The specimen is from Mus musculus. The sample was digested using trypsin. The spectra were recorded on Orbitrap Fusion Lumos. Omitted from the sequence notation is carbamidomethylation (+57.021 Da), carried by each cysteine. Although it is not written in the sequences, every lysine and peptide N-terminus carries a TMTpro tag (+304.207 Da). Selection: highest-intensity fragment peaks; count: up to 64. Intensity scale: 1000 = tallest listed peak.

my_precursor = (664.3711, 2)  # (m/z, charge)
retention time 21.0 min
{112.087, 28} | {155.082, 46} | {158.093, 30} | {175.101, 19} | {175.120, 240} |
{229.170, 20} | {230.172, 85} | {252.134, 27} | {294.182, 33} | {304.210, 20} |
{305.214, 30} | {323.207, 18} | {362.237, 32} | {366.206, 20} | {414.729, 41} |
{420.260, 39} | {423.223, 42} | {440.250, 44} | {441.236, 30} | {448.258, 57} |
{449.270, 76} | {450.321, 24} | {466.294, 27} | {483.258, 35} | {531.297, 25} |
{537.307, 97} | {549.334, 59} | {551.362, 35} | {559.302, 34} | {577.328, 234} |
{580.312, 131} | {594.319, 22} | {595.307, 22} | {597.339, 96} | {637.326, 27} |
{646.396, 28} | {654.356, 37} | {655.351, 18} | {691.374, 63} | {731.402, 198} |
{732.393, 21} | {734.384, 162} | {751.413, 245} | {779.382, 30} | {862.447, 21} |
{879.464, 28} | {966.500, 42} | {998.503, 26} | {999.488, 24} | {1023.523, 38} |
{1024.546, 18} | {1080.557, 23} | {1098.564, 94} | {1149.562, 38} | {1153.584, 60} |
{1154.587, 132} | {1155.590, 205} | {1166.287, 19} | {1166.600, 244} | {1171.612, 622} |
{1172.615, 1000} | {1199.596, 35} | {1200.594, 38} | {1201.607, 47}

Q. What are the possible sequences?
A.
  GSQPGPPVER (0.99)

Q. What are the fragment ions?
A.
  112.087 imm(R-17)
  158.093 y1-17
  175.120 y1
  252.134 internal-PGP
  294.182 internal-PPV
  305.214 whole tag
  362.237 b1
  423.223 internal-PPVE
  448.258 internal-PGPPV
  449.270 b2
  483.258 y4-17
  549.334 a3
  577.328 b3
  580.312 y5-17
  597.339 y5
  637.326 y6-17
  654.356 y6
  731.402 b5
  734.384 y7-17
  751.413 y7
  862.447 y8-17
  879.464 y8
  966.500 y9

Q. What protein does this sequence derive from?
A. Band 4.1-like protein 2 (Epb41l2, O70318), residues 45 to 54.